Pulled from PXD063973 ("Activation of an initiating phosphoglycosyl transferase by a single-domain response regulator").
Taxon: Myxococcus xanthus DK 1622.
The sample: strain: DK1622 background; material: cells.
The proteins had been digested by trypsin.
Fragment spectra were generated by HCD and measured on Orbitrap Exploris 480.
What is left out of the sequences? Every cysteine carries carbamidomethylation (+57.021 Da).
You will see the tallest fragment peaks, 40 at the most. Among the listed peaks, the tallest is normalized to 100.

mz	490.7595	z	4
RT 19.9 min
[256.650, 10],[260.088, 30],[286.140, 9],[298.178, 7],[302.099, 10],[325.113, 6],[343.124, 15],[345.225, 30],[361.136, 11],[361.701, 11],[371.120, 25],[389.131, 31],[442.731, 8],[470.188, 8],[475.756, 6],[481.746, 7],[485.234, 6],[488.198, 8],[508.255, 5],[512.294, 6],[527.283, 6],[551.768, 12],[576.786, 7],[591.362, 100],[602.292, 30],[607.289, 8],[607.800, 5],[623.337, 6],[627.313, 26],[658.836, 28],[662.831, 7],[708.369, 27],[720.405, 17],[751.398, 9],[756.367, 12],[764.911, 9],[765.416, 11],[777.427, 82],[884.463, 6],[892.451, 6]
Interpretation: TQTTIVLTSMKEDTHVR
Confidence: 99%
Modifications: none
Calculated monoisotopic mass: 1959.0095 Da
Intensity explained: 30%
Cleavages seen: 10 of 16
Organism: Myxococcus xanthus
Neutral mass: 1959.009 Da
Order not fixed by the main ion series: T1-T4, T14-R17
Fragment assignments:
y4 512.294
y4(2+) 256.650
y5 +D 627.313
y6 +E 756.367
y7 +K 884.463
y7(2+) 442.731
y8(2+) +M 508.255
y9(2+) +S 551.768
y10(2+) +T 602.292
y11(2+) +L 658.836
y12(2+) +V 708.369
y13(2+) +I 764.911
b5-H2O 527.283
y13(2+)+i 765.416
Looks chimeric with: SDGEVFLGR [z=2] - b3 260.088, y3 345.225, b4 389.131, b5 488.198, y5 591.362, y6 720.405, y7 777.427, y8 892.451